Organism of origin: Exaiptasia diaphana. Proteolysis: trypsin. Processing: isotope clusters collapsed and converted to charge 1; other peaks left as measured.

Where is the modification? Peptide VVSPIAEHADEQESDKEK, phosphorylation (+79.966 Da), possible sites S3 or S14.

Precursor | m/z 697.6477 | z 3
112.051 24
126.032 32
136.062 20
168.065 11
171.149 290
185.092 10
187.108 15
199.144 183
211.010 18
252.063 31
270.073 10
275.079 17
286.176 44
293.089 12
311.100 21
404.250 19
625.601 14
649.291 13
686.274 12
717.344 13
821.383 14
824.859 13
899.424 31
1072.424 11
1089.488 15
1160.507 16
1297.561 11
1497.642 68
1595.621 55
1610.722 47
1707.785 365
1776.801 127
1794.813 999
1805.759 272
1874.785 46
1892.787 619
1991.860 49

The modification resides on S14; written in full, VVSPIAEHADEQES(ph)DKEK. Modification at S14 explains b3 at 286.176, y13 at 1595.621 and y15 at 1805.759; modification at S3 does not.

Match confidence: very high, 99%
Ion assignments: a2 171.149 | internal SP 185.092 | internal VS 187.108 | b2 199.144 | b3 286.176 | y3 404.250 | y11-H3PO4 2+ 649.291 | y5 686.274 | y6-H3PO4 717.344 | y8 1072.424 | y10-H3PO4 1160.507 | y11-H3PO4 1297.561 | y13-H3PO4 1497.642 | y13 1595.621 | y14-H3PO4 1610.722 | y15-H3PO4 1707.785 | y16-H3PO4 1794.813 | y15 1805.759 | y16-H2O 1874.785 | y16 1892.787 | y17 1991.860